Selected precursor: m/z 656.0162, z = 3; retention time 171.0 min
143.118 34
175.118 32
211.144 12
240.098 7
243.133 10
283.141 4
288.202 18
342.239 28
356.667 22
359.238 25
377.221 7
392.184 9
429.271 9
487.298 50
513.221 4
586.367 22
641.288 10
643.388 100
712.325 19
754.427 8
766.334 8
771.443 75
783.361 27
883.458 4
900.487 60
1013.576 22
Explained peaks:
a2	143.118
y1	175.118
int. LP	211.144
int. LE	243.133
int. PAN	283.141
y2	288.202
y3	359.238
y4	487.298
y5	586.367
int. PANTEQ	641.288
y6	643.388
y7-NH3	754.427
y7	771.443
y8-NH3	883.458
y8	900.487
y9	1013.576
Proposed peptides:
1. GLPANTEQAALEQGVQALR | 99%
Elemental formula: C83H140N26O29
Explained intensity: 78%
Backbone bonds with an ion: 9 of 18
From protein: Cytochrome c family protein (PP_0180, Q88RF0)
Position in protein: 80-98
Order taken from the database: G1-A10

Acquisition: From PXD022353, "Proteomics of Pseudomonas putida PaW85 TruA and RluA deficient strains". Source organism: Pseudomonas putida KT2440. Experimental condition: strain: PaW85 (KT2440 isogenic); material: whole cells; genotype: wild type; medium: M9 glucose + casamino acids; time: mid-log phase. The proteins underwent trypsin digestion. These spectra were measured on LTQ Orbitrap XL.